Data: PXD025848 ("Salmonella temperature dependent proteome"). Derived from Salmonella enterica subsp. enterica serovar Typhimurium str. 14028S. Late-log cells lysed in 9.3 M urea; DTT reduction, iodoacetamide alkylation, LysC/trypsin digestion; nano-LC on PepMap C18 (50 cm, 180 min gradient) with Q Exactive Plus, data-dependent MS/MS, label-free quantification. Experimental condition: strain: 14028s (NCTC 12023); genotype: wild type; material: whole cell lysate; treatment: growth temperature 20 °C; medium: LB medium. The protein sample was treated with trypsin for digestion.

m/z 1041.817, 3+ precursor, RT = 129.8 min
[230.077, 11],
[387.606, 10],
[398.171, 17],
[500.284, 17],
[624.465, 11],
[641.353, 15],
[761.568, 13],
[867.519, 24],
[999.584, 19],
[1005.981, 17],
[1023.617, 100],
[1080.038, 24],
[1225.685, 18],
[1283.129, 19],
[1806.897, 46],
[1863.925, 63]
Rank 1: DNPAYFEEFFGPVAQMYVVKDDDEAVK
P(correct): 60%
Matched peaks: b2 230.077 | b4 398.171 | y18^2 1005.981 | y16 1806.897 | y17 1863.925